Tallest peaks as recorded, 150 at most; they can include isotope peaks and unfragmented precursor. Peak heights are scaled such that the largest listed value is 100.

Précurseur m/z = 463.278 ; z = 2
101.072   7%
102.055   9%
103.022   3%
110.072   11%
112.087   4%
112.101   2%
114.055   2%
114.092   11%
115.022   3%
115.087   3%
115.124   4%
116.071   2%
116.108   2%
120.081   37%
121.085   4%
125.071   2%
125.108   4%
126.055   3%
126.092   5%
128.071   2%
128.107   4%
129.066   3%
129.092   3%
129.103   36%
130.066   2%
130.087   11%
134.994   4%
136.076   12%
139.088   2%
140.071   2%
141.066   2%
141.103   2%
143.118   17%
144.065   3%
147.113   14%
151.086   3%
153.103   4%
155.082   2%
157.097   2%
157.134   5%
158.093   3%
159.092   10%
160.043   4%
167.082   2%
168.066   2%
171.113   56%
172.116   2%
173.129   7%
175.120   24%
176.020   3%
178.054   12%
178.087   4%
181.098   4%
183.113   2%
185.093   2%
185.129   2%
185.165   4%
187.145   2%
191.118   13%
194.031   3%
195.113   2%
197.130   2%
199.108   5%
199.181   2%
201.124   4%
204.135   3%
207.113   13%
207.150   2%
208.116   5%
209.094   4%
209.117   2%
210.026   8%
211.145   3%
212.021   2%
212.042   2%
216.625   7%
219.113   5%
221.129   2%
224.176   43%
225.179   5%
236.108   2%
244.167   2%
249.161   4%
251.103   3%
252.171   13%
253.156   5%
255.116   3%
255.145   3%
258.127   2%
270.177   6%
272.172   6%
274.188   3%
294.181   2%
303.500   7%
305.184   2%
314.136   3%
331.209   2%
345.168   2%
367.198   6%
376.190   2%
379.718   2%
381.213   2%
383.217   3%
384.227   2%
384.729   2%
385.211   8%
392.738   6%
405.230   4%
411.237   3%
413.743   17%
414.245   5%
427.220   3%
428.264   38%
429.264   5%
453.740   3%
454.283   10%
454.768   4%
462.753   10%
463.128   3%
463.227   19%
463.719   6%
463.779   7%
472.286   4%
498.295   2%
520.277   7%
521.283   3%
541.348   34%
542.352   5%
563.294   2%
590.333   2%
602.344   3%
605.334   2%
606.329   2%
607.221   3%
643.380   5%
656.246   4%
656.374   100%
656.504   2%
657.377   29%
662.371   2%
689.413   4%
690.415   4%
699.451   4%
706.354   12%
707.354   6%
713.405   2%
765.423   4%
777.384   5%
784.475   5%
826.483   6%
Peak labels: 175.120 [y1], 274.188 [y2], 331.209 [y3], 428.264 [y4], 541.348 [y5], 656.374 [y6], 784.475 [y7], 392.738 [y7²⁺], 270.177 [b2], 385.211 [b3], 498.295 [b4], 158.093 [y1-NH3], 411.237 [y4-NH3], 384.227 [y7-NH3²⁺], 252.171 [b2-H2O], 253.156 [b2-NH3], 367.198 [b3-H2O], 114.092 [a1], 454.768 [parent-NH3²⁺], 112.087 [imm. R-NH3], 384.729 [y7-NH3²⁺+i], 429.264 [y4+i], 542.352 [y5+i], 657.377 [y6+i]
Likeliest peptide: (+42.01)-VKDLPGVR
Reliability: 85%
Could also be: none in contention
Explained intensity: 31% | Cleavages seen: 7 of 7 | Neutral mass: 924.541 Da | Residues whose order the peaks leave open: none

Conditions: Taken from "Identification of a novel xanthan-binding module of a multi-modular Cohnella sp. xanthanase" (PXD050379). The sample was prepared from Cohnella sp. Culture supernatants in LDS buffer, short NuPAGE run, in-gel trypsin digestion; nanoLC C18 110 min gradient on Q Exactive HF-X, positive DDA HCD; MaxQuant LFQ. Sample conditions: strain: 56 VKM B-36720; genome: JAZDQE000000000; material: culture supernatant (secretome); extract: in-gel tryptic digest. Digestion: trypsin. Ions fragmented via HCD.